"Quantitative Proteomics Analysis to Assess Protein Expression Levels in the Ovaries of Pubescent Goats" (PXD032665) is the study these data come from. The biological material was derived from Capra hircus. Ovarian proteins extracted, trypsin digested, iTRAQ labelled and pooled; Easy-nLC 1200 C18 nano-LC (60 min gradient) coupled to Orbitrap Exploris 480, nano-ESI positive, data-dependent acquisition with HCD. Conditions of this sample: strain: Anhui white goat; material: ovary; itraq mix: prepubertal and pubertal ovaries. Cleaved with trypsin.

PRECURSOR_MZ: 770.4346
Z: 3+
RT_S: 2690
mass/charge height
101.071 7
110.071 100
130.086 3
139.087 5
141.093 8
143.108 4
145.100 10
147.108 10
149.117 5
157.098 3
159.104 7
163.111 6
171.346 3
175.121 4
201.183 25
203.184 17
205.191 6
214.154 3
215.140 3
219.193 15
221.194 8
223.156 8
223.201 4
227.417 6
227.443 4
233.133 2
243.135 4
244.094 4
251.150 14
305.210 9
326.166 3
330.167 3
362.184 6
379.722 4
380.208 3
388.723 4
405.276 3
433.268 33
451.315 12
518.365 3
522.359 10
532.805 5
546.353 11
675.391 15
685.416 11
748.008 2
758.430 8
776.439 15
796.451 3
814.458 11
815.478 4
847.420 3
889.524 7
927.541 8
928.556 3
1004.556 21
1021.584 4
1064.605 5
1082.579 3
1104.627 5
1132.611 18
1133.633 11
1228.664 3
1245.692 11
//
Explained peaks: 451.32 [y1 +K(+304.21)] | 522.36 [y2 +A] | 685.42 [y3 +Y] | 814.46 [y4 +E] | 927.54 [y5 +L] | 1064.61 [y6 +H] | 532.81 [y6(2+)] | 433.27 [b1 +(+304.21)-Q] | 546.35 [b2 +L] | 675.39 [b3 +E] | 776.44 [b4 +T] | 889.52 [b5 +I] | 1004.56 [b6 +D] | 1132.61 [b7 +Q] | 1245.69 [b8 +L] | 796.45 [y4-18] | 758.43 [b4-18] | 1228.66 [b8-17] | 405.28 [a1] | 518.37 [a2] | 215.14 [internal TI] | 223.16 [internal LH-28] | 243.14 [internal LE] | 244.09 [internal DQ] | 251.15 [internal LH] | 330.17 [internal TID] | 101.07 [immonium Q] | 110.07 [immonium H] | 305.21 [tag ion]
Peptide call: (+304.21)-QLETIDQLHLEYAK(+304.21)
Estimated probability: 99%
Could also be: none
Modifications: an iTRAQ 8-plex tag on the N-terminus and an iTRAQ 8-plex tag on K14
Molecular formula: C90[13C]14H169N25[15N]2O31
Calculated monoisotopic mass: 2308.2888 Da
Bond coverage: 13 of 13